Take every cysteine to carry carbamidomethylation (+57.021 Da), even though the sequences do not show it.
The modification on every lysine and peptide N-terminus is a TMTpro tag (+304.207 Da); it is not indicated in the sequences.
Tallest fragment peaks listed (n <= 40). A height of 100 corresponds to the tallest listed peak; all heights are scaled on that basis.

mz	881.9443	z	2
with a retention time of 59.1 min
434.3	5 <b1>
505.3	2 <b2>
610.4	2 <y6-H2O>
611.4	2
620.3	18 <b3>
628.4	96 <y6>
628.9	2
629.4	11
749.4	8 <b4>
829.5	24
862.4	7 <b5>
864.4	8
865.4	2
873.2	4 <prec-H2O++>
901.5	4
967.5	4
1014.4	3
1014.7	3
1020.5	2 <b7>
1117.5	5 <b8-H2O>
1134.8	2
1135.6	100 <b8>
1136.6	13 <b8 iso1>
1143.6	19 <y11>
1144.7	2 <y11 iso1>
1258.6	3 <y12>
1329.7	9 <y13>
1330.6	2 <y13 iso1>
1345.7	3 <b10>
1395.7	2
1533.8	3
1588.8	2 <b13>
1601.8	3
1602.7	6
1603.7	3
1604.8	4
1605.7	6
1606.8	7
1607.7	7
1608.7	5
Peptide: EADELGTDPIGGER
Reliability: very strong, 99%
Mods: only the fixed ones
Formula: C67[13C]7H120N18[15N]2O29
Precursor error: +2.0 ppm
Matched intensity: 73%
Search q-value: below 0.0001
Source protein: Aminodeoxyfutalosine deaminase/Imidazolonepropionase-like composite domain-containing protein (KY5_4698, A0A291QDX5)
Taxon: Streptomyces formicae
Measured neutral mass: 1761.874 Da

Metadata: Origin (species): Streptomyces formicae. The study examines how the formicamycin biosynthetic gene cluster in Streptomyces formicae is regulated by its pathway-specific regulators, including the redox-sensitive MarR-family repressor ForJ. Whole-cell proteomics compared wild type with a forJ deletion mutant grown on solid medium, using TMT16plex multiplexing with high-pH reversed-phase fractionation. The sample: material: whole-cell biomass; medium: SFM agar; time: 5 days growth. The proteins were cleaved with trypsin. Run on Orbitrap Eclipse, fragmented with CID. Fragment tolerance: 0.5 m/z.